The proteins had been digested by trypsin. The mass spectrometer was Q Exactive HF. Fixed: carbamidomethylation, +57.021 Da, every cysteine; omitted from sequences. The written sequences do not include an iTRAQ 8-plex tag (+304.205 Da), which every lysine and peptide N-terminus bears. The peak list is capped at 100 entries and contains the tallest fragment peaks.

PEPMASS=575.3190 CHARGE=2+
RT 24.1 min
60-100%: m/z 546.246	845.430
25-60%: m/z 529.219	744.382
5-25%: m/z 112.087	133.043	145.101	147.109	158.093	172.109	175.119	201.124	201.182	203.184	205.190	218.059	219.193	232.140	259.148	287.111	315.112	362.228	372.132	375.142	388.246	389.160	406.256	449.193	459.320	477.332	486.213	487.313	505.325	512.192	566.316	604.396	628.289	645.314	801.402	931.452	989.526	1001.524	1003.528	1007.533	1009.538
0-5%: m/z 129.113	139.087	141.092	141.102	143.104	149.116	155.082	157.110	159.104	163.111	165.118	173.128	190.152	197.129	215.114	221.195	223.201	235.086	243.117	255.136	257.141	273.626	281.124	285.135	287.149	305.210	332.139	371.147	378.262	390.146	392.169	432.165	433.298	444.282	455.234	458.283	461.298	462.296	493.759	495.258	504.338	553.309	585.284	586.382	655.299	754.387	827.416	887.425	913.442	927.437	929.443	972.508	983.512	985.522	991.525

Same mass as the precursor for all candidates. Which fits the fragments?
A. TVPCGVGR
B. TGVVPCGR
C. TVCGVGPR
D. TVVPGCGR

D
Ion matches (b and y): 6 for A, 5 for B, 5 for C and 11 for D.

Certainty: almost certain, 99%
Ions assigned: imm(R-NH3) at 112.087, imm(R) at 129.113, imm(C(cam)) at 133.043, y1-H2O+ at 157.110, y1-NH3+ at 158.093, y1+ at 175.119, y2-NH3+ at 215.114, y2+ at 232.140, y5++ at 273.626, whole tag at 305.210, internal-PGC at 315.112, internal-PGCG at 372.132, y3-NH3+ at 375.142, a1+ at 378.262, y3+ at 392.169, b1+ at 406.256, y4-NH3+ at 432.165, y4+ at 449.193, a2+ at 477.332, b2-H2O+ at 487.313, b2+ at 505.325, y5-NH3+ at 529.219, y5+ at 546.246, prec-H2O++ at 566.316, b3-H2O+ at 586.382, b3+ at 604.396, y6-NH3+ at 628.289, y6+ at 645.314, y7+ at 744.382